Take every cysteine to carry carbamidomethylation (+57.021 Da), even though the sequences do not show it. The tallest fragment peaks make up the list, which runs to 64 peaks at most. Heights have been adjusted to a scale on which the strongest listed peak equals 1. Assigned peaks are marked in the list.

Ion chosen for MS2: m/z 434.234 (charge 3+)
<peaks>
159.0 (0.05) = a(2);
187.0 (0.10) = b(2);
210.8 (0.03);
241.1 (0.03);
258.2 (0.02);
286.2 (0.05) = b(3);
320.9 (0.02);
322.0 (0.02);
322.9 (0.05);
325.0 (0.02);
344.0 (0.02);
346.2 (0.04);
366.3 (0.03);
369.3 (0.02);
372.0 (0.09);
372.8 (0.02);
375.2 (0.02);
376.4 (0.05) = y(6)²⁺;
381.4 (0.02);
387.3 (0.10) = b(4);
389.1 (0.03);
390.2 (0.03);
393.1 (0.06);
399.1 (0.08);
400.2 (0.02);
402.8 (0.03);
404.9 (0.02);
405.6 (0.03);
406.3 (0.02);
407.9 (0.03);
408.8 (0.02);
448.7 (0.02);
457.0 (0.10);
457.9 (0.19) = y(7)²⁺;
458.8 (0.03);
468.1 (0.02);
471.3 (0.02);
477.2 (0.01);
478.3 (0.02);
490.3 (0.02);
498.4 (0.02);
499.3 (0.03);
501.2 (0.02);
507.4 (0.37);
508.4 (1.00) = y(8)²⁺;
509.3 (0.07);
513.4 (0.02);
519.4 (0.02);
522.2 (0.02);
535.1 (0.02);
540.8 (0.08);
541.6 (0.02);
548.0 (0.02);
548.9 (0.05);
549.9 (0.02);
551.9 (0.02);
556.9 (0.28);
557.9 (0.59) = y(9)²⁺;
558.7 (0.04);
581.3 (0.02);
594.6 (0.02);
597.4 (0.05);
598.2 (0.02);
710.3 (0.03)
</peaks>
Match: DAVTYTEHAK[Label:2H(4)]R[Label:13C(6)]
Posterior probability: 90%
Modified residues: a SILAC label on K10 and a heavy SILAC label on R11
Intensity explained: 49%
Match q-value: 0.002
Source protein: Histone H4 (H4C1, P62805)
Position in protein: 69-79
Protein's organism: Homo sapiens
Stretches of unproven order: D1-A2, T6-R11

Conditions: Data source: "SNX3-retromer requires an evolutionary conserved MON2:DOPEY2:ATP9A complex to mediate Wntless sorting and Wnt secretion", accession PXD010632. Organism: Homo sapiens. Sample conditions: strain: RPE-1; material: cell lysate; extract: GFP nanotrap immunoprecipitation; silac channels: GFP (light), GFP-SNX3 (medium), GFP-SNX12 (heavy). The protease here was trypsin. MS2 spectra: CID, acquired on LTQ Orbitrap Velos. The fragment scans are low resolution (about ±0.5 m/z).